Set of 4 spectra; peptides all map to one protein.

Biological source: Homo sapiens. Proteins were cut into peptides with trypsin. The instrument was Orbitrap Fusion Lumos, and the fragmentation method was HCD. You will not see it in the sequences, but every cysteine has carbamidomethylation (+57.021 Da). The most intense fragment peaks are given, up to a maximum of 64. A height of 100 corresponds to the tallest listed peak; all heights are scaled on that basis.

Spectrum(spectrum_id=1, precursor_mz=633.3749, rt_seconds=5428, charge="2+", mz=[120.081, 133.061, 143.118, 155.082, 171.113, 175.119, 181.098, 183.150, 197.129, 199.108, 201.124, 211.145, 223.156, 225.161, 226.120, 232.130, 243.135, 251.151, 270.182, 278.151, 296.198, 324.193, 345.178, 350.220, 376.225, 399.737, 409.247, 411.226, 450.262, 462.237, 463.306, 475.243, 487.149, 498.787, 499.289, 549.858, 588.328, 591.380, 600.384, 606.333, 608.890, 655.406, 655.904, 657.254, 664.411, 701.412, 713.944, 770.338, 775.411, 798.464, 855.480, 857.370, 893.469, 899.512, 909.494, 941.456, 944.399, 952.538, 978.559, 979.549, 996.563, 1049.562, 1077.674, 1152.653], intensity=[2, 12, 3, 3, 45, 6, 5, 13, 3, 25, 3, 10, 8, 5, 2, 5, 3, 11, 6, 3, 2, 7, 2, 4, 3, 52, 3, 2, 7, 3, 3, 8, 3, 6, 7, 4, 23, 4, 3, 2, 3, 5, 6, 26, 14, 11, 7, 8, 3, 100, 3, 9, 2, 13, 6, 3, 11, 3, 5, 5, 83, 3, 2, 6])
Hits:
* IGVPTPIINWR (0.99)
Identified fragments:
  175.119 y1
  475.243 y3
  588.328 y4
  701.412 y5
  798.464 y6
  399.737 y6++
  899.512 y7
  450.262 y7++
  996.563 y8
  498.787 y8++
  1152.653 y10
  171.113 b2
  270.182 b3
  978.559 y8-H2O
  979.549 y8-NH3
  143.118 a2
  181.098 PT-H2O internal
  183.150 PI-CO internal
  197.129 VP internal
  199.108 PT internal
  211.145 PI internal
  409.247 PTPI internal
  499.289 y8++ isotope

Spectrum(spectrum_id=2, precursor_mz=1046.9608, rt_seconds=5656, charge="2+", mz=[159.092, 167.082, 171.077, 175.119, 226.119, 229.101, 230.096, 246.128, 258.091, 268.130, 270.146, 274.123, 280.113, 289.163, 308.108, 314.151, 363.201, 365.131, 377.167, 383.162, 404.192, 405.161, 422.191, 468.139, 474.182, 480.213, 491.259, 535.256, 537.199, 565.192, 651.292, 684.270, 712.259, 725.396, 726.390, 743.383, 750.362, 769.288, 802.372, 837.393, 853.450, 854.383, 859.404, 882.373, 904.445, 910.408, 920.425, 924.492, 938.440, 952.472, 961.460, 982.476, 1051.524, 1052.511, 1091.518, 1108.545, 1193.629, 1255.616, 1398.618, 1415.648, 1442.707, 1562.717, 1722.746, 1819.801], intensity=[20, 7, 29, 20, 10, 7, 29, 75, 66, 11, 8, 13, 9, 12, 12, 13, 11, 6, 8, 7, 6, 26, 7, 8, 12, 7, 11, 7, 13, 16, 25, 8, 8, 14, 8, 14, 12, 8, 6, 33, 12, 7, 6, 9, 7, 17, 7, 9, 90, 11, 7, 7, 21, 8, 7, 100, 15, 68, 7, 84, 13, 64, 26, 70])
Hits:
* CLPCFCFGITSVCQSTR (0.99)
Identified fragments:
  175.119 y1
  363.201 y3
  491.259 y4
  651.292 y5
  750.362 y6
  837.393 y7
  938.440 y8
  1051.524 y9
  1108.545 y10
  1255.616 y11
  1415.648 y12
  1562.717 y13
  1722.746 y14
  1819.801 y15
  910.408 y15++
  274.123 b2
  920.425 y8-H2O
  1091.518 y10-NH3
  1398.618 y12-NH3
  246.128 a2
  230.096 PC-CO internal
  258.091 PC internal
  280.113 CF-CO internal
  308.108 CF internal
  365.131 CFG internal
  405.161 PCF internal
  468.139 CFC internal
  565.192 PCFC internal
  712.259 PCFCF internal
  769.288 PCFCFG internal

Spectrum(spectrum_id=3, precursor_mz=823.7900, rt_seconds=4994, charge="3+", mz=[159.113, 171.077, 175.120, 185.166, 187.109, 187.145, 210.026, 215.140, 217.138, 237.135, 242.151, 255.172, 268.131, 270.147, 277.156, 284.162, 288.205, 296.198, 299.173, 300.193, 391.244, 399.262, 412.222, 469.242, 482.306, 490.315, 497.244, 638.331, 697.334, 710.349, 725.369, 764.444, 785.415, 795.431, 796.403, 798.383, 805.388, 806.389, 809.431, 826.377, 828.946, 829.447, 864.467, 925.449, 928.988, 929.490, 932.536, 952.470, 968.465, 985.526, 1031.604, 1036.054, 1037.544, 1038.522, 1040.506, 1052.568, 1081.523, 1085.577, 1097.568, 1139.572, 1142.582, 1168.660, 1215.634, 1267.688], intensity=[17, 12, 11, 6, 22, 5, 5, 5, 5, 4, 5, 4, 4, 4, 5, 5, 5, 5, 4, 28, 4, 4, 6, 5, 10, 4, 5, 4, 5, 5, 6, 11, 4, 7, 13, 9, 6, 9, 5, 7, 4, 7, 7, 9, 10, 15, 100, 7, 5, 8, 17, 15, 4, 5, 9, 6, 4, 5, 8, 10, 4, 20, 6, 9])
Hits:
* SVLVTIEASGSSAVHVPAPGGAPPIR (0.99)
Identified fragments:
  175.120 y1
  288.205 y2
  482.306 y4
  764.444 y8
  932.536 y10
  1031.604 y11
  1168.660 y12
  828.946 y18++
  864.467 y19++
  928.988 y20++
  985.526 y21++
  1036.054 y22++
  187.109 b2
  300.193 b3
  399.262 b4
  159.113 a2
  187.145 TI-CO internal
  215.140 TI internal
  237.135 VH internal
  829.447 y18++ isotope
  929.490 y20++ isotope

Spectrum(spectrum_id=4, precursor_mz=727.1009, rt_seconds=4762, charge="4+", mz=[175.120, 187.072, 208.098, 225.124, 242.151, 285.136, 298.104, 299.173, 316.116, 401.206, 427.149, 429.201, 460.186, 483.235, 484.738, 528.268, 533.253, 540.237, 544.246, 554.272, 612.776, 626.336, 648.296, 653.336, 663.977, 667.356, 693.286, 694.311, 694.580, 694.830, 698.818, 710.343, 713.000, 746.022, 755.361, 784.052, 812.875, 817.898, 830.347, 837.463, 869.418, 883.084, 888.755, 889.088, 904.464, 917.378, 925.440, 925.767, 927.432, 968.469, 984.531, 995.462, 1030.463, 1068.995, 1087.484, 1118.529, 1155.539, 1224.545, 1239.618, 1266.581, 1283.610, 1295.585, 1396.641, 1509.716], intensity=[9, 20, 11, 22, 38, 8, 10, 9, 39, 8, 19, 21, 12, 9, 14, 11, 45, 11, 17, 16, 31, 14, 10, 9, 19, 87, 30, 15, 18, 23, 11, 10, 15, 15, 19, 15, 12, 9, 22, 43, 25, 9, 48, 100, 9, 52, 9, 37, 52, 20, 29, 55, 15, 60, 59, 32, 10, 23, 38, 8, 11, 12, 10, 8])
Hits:
* IQGEEIVFHDLN(deam)LTAHGISHCPTCR (0.99)
Identified fragments:
  175.120 y1
  533.253 y4
  693.286 y5
  830.347 y6
  917.378 y7
  1030.463 y8
  1087.484 y9
  544.246 y9++
  1224.545 y10
  612.776 y10++
  1295.585 y11
  648.296 y11++
  1396.641 y12
  698.818 y12++
  1509.716 y13
  755.361 y13++
  812.875 y14++
  869.418 y15++
  995.462 y17++
  663.977 y17+++
  1068.995 y18++
  713.000 y18+++
  1118.529 y19++
  746.022 y19+++
  888.755 y23+++
  242.151 b2
  299.173 b3
  225.124 b2-NH3
  540.237 b5-NH3
  187.072 GE internal
  285.136 FH internal
  298.104 GEE-H2O internal
  316.116 GEE internal
  401.206 N(deam)LTA internal
  429.201 GEEI internal
  889.088 y23+++ isotope

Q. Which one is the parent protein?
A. Basement membrane-specific heparan sulfate proteoglycan core protein (HSPG2, P98160).